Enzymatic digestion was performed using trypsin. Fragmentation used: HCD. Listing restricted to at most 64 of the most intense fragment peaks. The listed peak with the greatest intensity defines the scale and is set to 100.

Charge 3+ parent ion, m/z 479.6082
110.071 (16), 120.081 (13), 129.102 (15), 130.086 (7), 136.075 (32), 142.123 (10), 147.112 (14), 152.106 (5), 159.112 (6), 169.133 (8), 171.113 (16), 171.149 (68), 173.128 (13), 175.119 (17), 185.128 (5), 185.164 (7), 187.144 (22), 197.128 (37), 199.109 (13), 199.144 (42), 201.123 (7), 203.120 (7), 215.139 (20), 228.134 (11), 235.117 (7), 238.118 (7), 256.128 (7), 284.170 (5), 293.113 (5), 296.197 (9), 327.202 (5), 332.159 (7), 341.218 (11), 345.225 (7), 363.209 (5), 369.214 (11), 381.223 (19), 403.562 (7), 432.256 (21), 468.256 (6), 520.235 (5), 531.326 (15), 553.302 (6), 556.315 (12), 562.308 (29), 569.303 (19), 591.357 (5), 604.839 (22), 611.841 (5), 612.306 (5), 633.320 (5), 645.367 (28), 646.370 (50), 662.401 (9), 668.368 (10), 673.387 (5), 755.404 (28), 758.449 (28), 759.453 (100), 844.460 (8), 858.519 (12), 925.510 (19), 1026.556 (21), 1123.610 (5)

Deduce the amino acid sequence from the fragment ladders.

Neutral mass 1435.803 Da (precursor m/z 479.6082, 3+).

Series: y; read from: C-terminus; start: water plus a proton (19.018):
y1 147.112: +128.094 = K
y2 284.170: +137.058 = H
y3 381.223: +97.053 = P
y4 468.256: +87.033 = S
y5 569.303: +101.047 = T
y6 668.368: +99.065 = V
y7 755.404: +87.036 = S
y9 925.510: +170.106 = maybe A + V, or G + L/I; order not shown
y10 1026.556: +101.046 = T
y11 1123.610: +97.054 = P
Final y -> MH+: 313.20 = a gap that this step does not resolve

Reading, N- to C-terminus: <gap 313.20>PT<gap 170.106>SVTSPHK (unresolved stretches are given as masses).

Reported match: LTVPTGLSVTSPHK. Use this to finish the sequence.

LTV weighs 313.200, for the gap of 313.20.
GL weighs 170.106, for the gap of 170.106.
Its calculated mass is 1435.803 Da, and the precursor gives 1435.803.

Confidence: secure
Matched peaks: [(110.071, "Imm-H"), (129.102, "y1-H2O"), (130.086, "y1-NH3"), (147.112, "y1"), (187.144, "a2"), (197.128, "b2-H2O"), (215.139, "b2"), (238.118, "internal PTG-H2O"), (256.128, "internal PTG"), (284.170, "y2"), (296.197, "b3-H2O"), (363.209, "y3-H2O"), (381.223, "y3"), (468.256, "y4"), (553.302, "y11-H2O 2+"), (562.308, "y11 2+"), (569.303, "y5"), (611.841, "y12 2+"), (668.368, "y6"), (755.404, "y7"), (925.510, "y9"), (1026.556, "y10"), (1123.610, "y11")]
Likely interfering peptide: TPVAVVFAR, 2+, precursor 480.29. Ions: y1 175.119, b2 199.109, b4 369.214, y5 591.357, y6 662.401, y8 858.519